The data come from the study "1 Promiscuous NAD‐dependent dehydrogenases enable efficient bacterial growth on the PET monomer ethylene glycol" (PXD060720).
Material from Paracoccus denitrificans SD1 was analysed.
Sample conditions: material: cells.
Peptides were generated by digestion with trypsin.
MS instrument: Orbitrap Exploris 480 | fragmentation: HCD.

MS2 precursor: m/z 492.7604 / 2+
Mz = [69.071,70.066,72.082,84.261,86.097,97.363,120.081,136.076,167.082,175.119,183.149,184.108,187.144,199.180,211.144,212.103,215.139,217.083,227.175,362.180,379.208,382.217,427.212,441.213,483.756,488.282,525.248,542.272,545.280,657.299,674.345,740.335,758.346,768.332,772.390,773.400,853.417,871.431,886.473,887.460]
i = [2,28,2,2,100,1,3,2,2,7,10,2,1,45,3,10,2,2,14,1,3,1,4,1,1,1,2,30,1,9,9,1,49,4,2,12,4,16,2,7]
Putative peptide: ILTDYGFR, probability 99%
Mods: none; Formula: C46H69N11O13; Mass error: -1.4 ppm; Share of listed intensity explained: 74%; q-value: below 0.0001; Neutral mass: 983.506 Da; Order not fixed by the main ion series: G6-F7
Labelled peaks: 86.097 imm. L/I, 120.081 imm. F, 136.076 imm. Y, 175.119 y1, 187.144 int LT-CO, 199.180 a2, 215.139 int LT, 217.083 int TD, 227.175 b2, 362.180 y3-NH3, 379.208 y3, 427.212 y7-H2O(2+), 483.756 p-H2O(2+), 525.248 y4-NH3, 542.272 y4, 657.299 y5, 740.335 y6-H2O, 758.346 y6, 853.417 y7-H2O, 871.431 y7